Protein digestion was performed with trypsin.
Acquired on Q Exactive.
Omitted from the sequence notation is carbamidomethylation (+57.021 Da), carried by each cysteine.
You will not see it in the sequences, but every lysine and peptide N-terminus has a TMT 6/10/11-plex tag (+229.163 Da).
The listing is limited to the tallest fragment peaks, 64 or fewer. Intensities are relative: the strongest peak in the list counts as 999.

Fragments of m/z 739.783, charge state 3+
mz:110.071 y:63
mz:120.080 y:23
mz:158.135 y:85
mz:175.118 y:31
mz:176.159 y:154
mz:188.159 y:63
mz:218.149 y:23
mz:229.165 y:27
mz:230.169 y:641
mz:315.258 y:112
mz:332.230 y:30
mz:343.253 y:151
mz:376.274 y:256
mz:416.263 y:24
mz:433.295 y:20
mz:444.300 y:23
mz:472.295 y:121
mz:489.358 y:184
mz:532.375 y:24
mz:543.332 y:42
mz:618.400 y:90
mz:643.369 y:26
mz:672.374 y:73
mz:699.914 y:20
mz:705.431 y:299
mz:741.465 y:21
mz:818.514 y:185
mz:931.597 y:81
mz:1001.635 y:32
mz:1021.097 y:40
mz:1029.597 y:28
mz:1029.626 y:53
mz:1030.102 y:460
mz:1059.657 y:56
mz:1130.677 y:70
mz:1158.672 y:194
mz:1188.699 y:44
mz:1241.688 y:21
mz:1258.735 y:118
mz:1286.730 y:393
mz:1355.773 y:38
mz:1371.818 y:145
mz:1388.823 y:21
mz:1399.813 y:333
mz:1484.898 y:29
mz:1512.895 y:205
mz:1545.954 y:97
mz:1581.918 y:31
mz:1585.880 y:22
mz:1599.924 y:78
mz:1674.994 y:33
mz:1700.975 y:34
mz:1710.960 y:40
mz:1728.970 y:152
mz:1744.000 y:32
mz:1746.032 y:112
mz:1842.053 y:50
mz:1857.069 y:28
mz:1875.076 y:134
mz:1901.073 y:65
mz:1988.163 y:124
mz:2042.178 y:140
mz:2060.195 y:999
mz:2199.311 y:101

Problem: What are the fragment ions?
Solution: 376.274 -> y1+; 489.358 -> y2+; 618.400 -> y3+; 705.431 -> y4+; 818.514 -> y5+; 931.597 -> y6+; 1059.657 -> y7+; 1188.699 -> y8+; 1545.954 -> y9+; 1674.994 -> y10+; 1746.032 -> y11+; 1875.076 -> y12+; 343.253 -> b1+; 472.295 -> b2+; 543.332 -> b3+; 672.374 -> b4+; 1029.626 -> b5+; 1158.672 -> b6+; 1286.730 -> b7+; 1399.813 -> b8+; 1512.895 -> b9+; 1599.924 -> b10+; 1728.970 -> b11+; 1842.053 -> b12+; 1857.069 -> y12-H2O+; 1581.918 -> b10-H2O+; 1710.960 -> b11-H2O+; 315.258 -> a1+; 444.300 -> a2+; 1001.635 -> a5+; 1130.677 -> a6+; 1258.735 -> a7+; 1371.818 -> a8+; 1484.898 -> a9+; 1700.975 -> a11+; 230.169 -> cleaved tag

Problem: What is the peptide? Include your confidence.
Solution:
1. IEAEKEQLLSELK | secure, 99%

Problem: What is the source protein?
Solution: Uncharacterized protein (NEMVEDRAFT_v1g167968, A7S9D2), residues 85 to 97.

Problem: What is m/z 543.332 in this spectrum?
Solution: Assignment for m/z 543.332: b3+, i.e. the first 3 residues (IEA), charge 1+.

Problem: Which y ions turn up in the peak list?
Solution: y1, y2, y3, y4, y5, y6, y7, y8, y9, y10, y11 and y12.

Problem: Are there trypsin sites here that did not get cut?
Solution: 1 (after K5).